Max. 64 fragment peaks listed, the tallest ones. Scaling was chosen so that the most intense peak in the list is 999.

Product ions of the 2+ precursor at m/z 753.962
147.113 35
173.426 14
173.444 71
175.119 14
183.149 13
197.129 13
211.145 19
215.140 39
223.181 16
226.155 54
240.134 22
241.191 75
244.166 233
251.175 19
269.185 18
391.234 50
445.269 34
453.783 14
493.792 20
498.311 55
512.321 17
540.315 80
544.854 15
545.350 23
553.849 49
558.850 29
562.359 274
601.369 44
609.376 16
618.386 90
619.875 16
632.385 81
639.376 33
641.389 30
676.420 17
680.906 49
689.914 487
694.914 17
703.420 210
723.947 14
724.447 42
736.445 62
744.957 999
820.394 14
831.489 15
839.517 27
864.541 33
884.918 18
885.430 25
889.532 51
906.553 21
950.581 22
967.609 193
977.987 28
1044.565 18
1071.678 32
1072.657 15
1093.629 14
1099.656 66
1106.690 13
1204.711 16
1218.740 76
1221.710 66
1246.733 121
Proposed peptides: {"[+42.0106]-LIDRPIRPLFPK": "favoured, 75%"}
Observed mass: 1505.909 Da
Interpreted peaks:
- y1+, 147.113
- internal PI-CO, 183.149
- internal PI, 211.145
- y2-H2O+, 226.155
- a2+, 241.191
- y2+, 244.166
- b2-H2O+, 251.175
- b2+, 269.185
- y3+, 391.234
- b7-NH3++, 445.269
- b7++, 453.783
- b8-NH3++, 493.792
- a4+, 512.321
- b4+, 540.315
- y9-NH3++, 553.849
- b9++, 558.850
- y9++, 562.359
- y5+, 601.369
- y10++, 619.875
- b10++, 632.385
- y11++, 676.420
- b11++, 680.906
- internal PIRPLF, 724.447
- precursor-H2O++, 744.957
- b7-NH3+, 889.532
- b7+, 906.553
- y8-NH3+, 950.581
- y8+, 967.609
- b9-NH3+, 1099.656
- y9-NH3+, 1106.690
- y10-NH3+, 1221.710
- b10-NH3+, 1246.733

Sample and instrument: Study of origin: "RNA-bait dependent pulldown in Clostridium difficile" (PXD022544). Species sampled: Clostridioides difficile 630. RNA-binding proteins of Clostridium difficile strain 630 were captured from cell lysate with biotinylated bait RNAs on streptavidin beads and identified by mass spectrometry. Sample conditions: strain: 630; material: cell lysate; extract: RNA-bait pull-down eluate (streptavidin beads). Digestion enzyme: trypsin. How were the spectra acquired? On Orbitrap Fusion, using HCD.